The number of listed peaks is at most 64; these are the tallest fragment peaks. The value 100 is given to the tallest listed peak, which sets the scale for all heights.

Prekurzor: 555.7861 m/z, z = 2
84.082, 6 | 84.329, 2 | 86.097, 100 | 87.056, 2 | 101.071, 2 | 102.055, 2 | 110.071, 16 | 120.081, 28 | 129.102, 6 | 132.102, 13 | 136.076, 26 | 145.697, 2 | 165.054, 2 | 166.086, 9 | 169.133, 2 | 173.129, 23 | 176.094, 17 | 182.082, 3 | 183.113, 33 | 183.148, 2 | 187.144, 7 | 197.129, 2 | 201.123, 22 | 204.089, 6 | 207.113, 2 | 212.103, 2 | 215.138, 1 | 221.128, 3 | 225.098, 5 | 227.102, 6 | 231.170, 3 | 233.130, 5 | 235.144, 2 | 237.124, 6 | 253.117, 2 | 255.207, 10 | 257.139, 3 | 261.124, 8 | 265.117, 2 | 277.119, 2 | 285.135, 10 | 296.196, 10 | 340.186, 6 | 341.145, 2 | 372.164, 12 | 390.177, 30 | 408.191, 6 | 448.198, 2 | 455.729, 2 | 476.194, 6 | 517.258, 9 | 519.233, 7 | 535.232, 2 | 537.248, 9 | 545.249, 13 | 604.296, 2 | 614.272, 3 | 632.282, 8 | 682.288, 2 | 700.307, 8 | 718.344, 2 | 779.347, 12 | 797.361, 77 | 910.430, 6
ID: VTLPYFHSF [very high]
Mods: none
Elemental formula: C56H75N11O13
Precursor mass error: +2.8 ppm
Backbone bonds with an ion: 7 of 8
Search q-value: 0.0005
Protein: Unconventional myosin-X (MYO10, Q9HD67)
Neutral mass: 1109.558 Da
Order taken from the database: V1-T2
Fragment matches: Imm-L/I (86.097) | Imm-H (110.071) | Imm-F (120.081) | Imm-Y (136.076) | y_1 (166.086) | a_2 (173.129) | b_2-H2O (183.113) | int(TL-CO) (187.144) | int(TL-H2O) (197.129) | b_2 (201.123) | int(TL) (215.138) | int(HS) (225.098) | int(PY-CO) (233.130) | y_2 (253.117) | int(FH-CO) (257.139) | int(PY) (261.124) | int(FH) (285.135) | b_3-H2O (296.196) | y_3-H2O (372.164) | y_3 (390.177) | int(PYF) (408.191) | int(YFH) (448.198) | y_7++ (455.729) | y_4-H2O (519.233) | int(YFHS) (535.232) | y_4 (537.248) | int(PYFH) (545.249) | int(PYFHS) (632.282) | y_5-H2O (682.288) | y_5 (700.307) | y_6-H2O (779.347) | y_6 (797.361)

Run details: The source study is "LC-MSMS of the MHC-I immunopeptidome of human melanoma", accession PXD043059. Sample species: Homo sapiens. The peptides under study were measured in the absence of a protease digestion step. Data were collected on orbitrap.